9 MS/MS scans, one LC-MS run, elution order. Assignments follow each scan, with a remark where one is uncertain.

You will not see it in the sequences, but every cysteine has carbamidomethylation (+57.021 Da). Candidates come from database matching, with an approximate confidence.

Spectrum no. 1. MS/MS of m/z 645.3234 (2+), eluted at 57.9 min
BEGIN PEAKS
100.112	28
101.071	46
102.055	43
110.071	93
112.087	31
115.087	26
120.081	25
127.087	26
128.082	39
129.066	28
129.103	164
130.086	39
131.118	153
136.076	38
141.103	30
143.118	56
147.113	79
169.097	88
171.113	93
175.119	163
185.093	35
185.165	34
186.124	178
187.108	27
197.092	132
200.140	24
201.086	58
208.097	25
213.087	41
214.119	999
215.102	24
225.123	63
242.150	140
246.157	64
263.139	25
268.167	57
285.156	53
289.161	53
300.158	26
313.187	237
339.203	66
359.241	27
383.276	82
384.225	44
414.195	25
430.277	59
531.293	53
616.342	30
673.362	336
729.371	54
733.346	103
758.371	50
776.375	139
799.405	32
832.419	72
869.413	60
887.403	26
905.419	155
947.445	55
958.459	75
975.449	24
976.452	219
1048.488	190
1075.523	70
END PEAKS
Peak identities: {"1048.488": "y9", "175.119": "y1", "242.150": "b2", "733.346": "y6", "832.419": "y7", "225.123": "b2-NH3", "947.445": "y8", "289.161": "y2", "531.293": "y4", "101.071": "Q immonium", "102.055": "E immonium", "112.087": "R-NH3 immonium"}
Interpretation: LQTDVSDLENR
Confidence: 0.95
Could also be: -

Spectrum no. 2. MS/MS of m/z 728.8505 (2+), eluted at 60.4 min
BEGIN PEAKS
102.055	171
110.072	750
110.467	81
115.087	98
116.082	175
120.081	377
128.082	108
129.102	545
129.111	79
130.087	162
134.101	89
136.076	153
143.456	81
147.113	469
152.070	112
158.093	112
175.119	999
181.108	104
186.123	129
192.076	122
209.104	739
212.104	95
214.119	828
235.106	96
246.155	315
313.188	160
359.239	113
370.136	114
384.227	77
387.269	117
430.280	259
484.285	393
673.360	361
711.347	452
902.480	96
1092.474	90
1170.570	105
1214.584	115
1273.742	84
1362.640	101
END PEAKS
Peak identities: none made
Interpretation: not identified

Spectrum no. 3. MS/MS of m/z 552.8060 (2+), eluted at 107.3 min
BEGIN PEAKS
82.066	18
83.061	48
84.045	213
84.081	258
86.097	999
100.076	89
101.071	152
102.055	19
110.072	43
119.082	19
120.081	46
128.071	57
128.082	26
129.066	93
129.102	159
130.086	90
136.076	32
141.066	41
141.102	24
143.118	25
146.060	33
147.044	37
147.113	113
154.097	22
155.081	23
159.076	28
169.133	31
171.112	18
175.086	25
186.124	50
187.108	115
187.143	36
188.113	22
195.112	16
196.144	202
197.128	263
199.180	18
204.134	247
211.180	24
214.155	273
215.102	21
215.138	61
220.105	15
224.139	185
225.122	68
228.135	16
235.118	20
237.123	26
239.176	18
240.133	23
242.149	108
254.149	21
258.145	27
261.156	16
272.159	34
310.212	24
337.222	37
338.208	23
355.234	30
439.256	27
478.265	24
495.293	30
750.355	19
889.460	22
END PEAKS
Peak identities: none made
Interpretation: unidentified

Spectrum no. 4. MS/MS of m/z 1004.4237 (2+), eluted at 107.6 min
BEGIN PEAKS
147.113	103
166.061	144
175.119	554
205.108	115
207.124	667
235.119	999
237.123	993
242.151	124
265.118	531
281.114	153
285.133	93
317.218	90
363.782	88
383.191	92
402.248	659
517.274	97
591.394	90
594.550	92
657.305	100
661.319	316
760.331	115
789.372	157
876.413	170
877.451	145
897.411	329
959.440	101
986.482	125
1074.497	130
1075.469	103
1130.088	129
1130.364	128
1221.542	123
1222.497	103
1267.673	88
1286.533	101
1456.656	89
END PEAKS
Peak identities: none made
Interpretation: not identified

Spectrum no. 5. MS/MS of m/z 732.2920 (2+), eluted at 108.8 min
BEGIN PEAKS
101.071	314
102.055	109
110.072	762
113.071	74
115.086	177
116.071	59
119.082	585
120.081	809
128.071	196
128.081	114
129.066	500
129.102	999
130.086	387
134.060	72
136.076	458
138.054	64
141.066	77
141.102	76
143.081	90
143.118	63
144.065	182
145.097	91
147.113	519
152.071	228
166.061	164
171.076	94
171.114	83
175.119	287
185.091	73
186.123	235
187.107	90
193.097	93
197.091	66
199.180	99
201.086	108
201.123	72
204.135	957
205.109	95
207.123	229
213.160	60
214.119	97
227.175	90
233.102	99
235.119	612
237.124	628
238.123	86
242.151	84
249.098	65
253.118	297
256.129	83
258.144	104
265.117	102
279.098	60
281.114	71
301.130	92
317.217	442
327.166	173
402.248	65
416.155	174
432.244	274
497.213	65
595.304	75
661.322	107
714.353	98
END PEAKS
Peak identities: none made
Interpretation: no confident match

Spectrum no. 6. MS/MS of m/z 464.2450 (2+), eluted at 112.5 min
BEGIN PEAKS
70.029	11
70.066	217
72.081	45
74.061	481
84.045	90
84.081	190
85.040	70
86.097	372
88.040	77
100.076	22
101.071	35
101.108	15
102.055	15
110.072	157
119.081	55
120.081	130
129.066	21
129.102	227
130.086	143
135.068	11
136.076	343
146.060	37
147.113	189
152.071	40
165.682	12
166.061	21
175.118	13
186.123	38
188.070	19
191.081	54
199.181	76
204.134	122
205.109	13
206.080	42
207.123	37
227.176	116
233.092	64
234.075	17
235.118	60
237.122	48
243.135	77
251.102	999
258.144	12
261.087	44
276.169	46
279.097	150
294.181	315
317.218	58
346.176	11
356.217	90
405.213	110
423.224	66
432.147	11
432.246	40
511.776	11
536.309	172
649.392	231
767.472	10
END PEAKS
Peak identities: {"251.102": "a2", "86.097": "L/I immonium", "136.076": "Y immonium", "294.181": "y2", "649.392": "y5", "129.102": "y1-H2O", "84.081": "K-NH3 immonium", "147.113": "y1", "536.309": "y4", "279.097": "b2", "130.086": "y1-NH3", "120.081": "F immonium", "227.176": "int. LL", "405.213": "y3-H2O", "84.045": "E-H2O immonium", "356.217": "int. LLE", "243.135": "int. LE", "88.040": "a1", "199.181": "int. LL-CO", "423.224": "y3", "276.169": "y2-H2O", "261.087": "b2-H2O", "101.108": "K immonium", "102.055": "E immonium"}
Interpretation: DYLLEFK
Confidence: 0.90
Could also be: -

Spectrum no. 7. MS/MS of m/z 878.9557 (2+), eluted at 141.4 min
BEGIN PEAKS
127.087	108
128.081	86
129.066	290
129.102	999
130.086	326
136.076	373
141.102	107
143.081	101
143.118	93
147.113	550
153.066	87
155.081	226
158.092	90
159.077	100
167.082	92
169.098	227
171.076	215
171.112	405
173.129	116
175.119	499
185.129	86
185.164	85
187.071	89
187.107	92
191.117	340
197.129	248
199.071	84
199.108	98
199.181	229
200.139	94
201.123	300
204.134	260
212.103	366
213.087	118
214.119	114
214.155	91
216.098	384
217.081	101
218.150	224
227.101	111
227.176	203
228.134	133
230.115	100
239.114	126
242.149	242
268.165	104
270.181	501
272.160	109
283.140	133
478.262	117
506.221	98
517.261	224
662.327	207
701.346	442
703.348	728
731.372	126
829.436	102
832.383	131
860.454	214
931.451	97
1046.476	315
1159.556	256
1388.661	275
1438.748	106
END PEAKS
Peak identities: {"129.102": "y1-H2O", "703.348": "y6", "147.113": "y1", "270.181": "b3", "171.112": "b2", "130.086": "y1-NH3", "1046.476": "y9", "1388.661": "y12", "1159.556": "y10", "832.383": "y7", "931.451": "y8", "143.118": "a2"}
Interpretation: GLVVTQLDVEPGECIK
Confidence: 0.90
Could also be: -

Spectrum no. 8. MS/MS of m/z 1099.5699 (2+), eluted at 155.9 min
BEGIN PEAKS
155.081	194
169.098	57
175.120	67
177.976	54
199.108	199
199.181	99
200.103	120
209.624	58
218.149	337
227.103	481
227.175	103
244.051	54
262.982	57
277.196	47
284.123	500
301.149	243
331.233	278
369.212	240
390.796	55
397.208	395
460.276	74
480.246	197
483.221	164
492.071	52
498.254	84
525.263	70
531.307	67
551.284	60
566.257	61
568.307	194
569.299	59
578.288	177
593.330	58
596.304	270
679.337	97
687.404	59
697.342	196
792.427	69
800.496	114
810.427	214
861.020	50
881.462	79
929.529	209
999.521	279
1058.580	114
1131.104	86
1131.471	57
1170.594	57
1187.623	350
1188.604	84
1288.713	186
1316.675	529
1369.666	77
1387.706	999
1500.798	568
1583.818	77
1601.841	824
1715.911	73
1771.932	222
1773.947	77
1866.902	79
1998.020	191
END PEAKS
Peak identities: none made
Interpretation: none found

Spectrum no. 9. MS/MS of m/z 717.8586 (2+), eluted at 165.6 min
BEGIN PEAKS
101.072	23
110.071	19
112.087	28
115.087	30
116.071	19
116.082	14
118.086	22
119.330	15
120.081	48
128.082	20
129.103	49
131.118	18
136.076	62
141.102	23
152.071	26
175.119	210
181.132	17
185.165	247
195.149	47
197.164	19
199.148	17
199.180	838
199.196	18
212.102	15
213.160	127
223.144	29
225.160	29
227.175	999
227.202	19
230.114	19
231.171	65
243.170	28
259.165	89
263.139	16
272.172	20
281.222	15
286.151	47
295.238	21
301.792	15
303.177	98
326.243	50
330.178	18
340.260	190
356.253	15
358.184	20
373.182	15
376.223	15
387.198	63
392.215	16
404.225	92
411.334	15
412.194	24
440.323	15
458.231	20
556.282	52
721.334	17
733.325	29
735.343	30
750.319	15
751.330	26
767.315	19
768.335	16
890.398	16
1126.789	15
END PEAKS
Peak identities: none made
Interpretation: no peptide assigned

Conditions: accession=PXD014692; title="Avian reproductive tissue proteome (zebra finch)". Organism of origin: Taeniopygia guttata. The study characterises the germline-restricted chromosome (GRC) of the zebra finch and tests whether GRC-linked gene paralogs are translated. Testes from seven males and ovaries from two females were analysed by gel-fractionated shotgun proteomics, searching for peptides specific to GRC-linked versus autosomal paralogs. Experimental condition: run type: fraction series; extract: RIPA buffer protein extract, SDS-PAGE in-gel tryptic digest. Digest: trypsin. Instrument: Q Exactive, HCD.